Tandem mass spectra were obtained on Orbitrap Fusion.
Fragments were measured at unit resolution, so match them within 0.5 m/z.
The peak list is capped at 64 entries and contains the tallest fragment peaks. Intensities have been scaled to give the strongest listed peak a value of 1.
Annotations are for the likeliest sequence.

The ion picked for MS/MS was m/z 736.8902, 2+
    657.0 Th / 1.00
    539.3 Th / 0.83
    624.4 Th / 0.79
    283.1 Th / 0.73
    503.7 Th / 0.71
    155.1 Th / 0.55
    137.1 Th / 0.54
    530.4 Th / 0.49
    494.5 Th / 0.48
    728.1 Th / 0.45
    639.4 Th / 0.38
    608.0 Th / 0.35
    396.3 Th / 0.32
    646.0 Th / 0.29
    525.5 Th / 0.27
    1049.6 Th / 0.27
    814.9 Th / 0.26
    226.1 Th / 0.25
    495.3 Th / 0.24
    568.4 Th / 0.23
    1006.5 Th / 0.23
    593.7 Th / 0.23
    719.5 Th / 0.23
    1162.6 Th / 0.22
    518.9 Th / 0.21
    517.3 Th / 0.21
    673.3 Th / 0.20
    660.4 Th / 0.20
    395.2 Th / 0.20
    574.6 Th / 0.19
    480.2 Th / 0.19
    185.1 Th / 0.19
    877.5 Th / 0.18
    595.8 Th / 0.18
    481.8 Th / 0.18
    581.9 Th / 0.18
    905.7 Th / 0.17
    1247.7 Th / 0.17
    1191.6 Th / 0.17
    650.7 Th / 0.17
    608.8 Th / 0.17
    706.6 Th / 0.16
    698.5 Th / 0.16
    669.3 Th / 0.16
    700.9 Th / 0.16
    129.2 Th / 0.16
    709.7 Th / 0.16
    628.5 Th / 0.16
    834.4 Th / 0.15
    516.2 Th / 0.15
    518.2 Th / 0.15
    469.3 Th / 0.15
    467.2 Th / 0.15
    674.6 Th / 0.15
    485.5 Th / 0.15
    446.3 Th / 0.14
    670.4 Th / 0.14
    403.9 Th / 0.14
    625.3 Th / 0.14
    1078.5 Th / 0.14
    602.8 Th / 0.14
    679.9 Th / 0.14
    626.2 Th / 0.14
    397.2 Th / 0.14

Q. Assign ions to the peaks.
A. 137.1 is y1-18 | 155.1 is y1 | 226.1 is y2 | 283.1 is y3 | 396.3 is y4 | 467.2 is y5 | 503.7 is b8^2+ | 516.2 is b4-18 | 517.3 is b4-17 | 539.3 is b9^2+ or y10^2+ | 568.4 is y6 | 624.4 is b11^2+ | 639.4 is y7 | 669.3 is a5 | 728.1 is prec-18^2+ | 834.4 is b6 | 1006.5 is b8 | 1247.7 is b11

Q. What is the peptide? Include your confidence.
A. TR[+10.0083]EHYHATALGAK[+8.0142] 99%